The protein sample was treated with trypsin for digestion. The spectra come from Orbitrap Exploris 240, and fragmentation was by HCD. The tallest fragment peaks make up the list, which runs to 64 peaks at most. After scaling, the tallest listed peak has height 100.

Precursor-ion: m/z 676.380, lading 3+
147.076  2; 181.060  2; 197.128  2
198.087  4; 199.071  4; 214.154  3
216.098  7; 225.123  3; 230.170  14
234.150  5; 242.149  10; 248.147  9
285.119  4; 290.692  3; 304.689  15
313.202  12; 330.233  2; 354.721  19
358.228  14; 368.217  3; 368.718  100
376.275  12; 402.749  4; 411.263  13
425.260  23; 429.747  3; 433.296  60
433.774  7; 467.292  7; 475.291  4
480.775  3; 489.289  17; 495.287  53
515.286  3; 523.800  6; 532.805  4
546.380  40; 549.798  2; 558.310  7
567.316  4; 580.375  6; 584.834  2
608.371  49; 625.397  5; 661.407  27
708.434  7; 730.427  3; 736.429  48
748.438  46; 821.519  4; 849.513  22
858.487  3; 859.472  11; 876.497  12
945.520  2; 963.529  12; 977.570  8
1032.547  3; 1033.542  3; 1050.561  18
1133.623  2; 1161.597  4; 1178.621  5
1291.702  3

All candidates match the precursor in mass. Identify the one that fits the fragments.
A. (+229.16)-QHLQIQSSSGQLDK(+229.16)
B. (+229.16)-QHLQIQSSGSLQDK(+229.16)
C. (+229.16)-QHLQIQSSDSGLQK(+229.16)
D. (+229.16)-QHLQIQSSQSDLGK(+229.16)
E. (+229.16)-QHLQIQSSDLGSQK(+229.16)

Option D. Matched b and y fragment ions: 18 for A, 18 for B, 18 for C, 22 for D and 18 for E.

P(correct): 99%
Peak identities: {"198.087": "internal-QS-H2O", "214.154": "internal-LQ-CO", "216.098": "internal-QS", "230.170": "intact tag", "242.149": "internal-LQ", "248.147": "b2 2+", "304.689": "b3 2+", "330.233": "a1", "358.228": "b1", "368.718": "b4 2+", "376.275": "y1", "425.260": "b5 2+", "429.747": "y6-H2O 2+", "433.296": "y2", "467.292": "a2", "480.775": "b6-NH3 2+", "489.289": "b6 2+", "495.287": "b2", "523.800": "b7-H2O 2+", "532.805": "b7 2+", "546.380": "y3", "567.316": "b8-H2O 2+", "580.375": "a3", "608.371": "b3", "661.407": "y4", "708.434": "a4", "730.427": "y5-H2O", "736.429": "b4", "748.438": "y5", "821.519": "a5", "849.513": "b5", "858.487": "y6-H2O", "859.472": "y6-NH3", "876.497": "y6", "945.520": "y7-H2O", "963.529": "y7", "977.570": "b6", "1032.547": "y8-H2O", "1033.542": "y8-NH3", "1050.561": "y8", "1133.623": "b8-H2O", "1161.597": "y9-NH3", "1178.621": "y9", "1291.702": "y10"}